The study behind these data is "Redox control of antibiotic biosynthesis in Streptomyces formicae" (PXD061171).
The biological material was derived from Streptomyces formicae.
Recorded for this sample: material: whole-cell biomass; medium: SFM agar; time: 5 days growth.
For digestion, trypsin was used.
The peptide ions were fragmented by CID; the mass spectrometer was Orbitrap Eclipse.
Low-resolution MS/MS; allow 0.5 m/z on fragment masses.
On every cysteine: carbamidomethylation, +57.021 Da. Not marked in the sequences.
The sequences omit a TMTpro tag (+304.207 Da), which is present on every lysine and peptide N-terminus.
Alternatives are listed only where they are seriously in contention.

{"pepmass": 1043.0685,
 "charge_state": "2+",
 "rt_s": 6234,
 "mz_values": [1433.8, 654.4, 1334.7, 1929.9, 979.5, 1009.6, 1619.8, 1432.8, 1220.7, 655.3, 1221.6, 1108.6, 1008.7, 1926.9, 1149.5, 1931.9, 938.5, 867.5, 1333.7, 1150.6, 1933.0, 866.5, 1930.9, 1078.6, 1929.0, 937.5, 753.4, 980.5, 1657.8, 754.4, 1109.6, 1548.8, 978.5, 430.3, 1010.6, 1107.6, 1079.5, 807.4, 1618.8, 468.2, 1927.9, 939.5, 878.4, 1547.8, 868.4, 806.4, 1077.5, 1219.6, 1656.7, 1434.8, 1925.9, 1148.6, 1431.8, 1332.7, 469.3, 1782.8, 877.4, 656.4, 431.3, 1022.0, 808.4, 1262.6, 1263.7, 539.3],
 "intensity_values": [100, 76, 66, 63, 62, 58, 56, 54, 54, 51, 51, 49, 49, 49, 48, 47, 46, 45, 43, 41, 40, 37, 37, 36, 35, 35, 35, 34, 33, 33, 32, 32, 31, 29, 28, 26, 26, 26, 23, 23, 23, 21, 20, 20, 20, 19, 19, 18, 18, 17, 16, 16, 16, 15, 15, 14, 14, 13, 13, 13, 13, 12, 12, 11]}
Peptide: YADVLAAVTAGGFDLAAR
Estimated probability: 0.99
Modifications: only the fixed ones
Calculated mass: 2084.1227 Da
Intensity explained: 22%
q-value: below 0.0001
Neutral mass: 2084.122 Da
Order not fixed by the main ion series: G11-D14, L15-R18
What each peak is:
y4: 430.3
b1: 468.2
b2: 539.3
b3: 654.4
b4: 753.4
y8: 806.4
b5: 866.5
y9: 877.4
b6: 937.5
y10: 978.5
b7: 1008.7
y11: 1077.5
b8: 1107.6
y12: 1148.6
y13: 1219.6
y14: 1332.7
y15: 1431.8